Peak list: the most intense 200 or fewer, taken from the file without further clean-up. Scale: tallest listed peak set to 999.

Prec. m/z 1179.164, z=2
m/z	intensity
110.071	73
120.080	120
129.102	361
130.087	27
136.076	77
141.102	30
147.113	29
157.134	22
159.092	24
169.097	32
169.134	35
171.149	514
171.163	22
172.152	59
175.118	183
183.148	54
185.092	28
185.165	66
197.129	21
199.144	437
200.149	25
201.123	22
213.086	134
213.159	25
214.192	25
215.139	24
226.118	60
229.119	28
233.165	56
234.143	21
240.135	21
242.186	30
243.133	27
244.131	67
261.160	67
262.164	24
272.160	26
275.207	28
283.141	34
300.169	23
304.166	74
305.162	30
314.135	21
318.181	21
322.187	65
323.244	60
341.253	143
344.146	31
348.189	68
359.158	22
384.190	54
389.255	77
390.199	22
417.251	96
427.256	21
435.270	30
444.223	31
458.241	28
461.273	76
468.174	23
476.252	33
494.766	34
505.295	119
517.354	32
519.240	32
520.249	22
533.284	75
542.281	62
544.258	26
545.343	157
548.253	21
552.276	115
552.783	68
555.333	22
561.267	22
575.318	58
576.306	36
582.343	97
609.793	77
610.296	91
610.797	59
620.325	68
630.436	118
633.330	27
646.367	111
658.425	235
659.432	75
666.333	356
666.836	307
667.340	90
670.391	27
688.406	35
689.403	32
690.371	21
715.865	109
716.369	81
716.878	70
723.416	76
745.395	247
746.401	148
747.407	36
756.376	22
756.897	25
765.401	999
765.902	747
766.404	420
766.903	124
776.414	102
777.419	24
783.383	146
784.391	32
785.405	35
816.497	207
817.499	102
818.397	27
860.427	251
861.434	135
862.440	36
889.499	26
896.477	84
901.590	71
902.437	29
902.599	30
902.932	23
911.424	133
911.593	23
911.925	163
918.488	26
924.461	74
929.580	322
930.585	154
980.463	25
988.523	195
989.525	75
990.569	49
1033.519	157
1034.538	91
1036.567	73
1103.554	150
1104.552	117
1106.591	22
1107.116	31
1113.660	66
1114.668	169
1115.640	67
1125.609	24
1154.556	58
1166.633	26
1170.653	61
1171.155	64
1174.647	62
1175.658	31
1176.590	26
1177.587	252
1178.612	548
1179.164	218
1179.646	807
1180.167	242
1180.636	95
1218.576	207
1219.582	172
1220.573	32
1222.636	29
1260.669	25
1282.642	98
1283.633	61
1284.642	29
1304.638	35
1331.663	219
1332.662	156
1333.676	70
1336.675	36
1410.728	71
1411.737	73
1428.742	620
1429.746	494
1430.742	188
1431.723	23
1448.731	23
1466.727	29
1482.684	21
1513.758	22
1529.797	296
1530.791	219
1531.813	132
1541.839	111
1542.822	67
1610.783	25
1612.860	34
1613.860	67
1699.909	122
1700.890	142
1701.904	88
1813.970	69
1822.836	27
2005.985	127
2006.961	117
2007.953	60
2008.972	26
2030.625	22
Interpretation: KLVGFISAIPANIHIYDTEKK
Match probability: 99%
Mods: none
Intensity explained: 27%
Source protein: Glycylpeptide N-tetradecanoyltransferase 1 (NMT1, P30419)
Measured neutral mass: 2356.313 Da
Fragment matches: 110.071 = immonium H; 120.080 = immonium F; 129.102 = y1-H2O; 130.087 = y1-NH3; 136.076 = immonium Y; 147.113 = y1; 214.192 = a2; 242.186 = b2; 272.160 = int ISA; 275.207 = y2; 283.141 = int PAN; 304.166 = int VGF; 318.181 = int GFI; 323.244 = b3-H2O; 341.253 = b3; 348.189 = int FIS; 417.251 = int LVGF; 505.295 = y4; 533.284 = int PANIH; 545.343 = b5; 620.325 = y5; 646.367 = int PANIHI; 658.425 = b6; 659.432 = b6 13C; 783.383 = y6; 784.391 = y6 13C; 816.497 = b8; 817.499 = b8 13C; 896.477 = y7; 901.590 = a9; 902.599 = a9 13C; 918.488 = b17-NH3^2; 929.580 = b9; 930.585 = b9 13C; 1033.519 = y8; 1106.591 = y20-NH3^2; 1170.653 = precursor-NH3^2; 1171.155 = precursor-NH3^2 13C; 1179.164 = precursor^2; 1260.669 = y10; 1410.728 = y12-H2O; 1411.737 = y12-NH3; 1428.742 = y12; 1429.746 = y12 13C; 1430.742 = y12 13C2; 1541.839 = y13; 1612.860 = y14; 1699.909 = y15

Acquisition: This sample is of Homo sapiens origin. Conditions of this sample: run type: fraction series; strain: HCCLM3; material: cells; health: hepatocellular carcinoma; method: Q Exactive, data-dependent LC-MS/MS. Fragment ions were generated by HCD.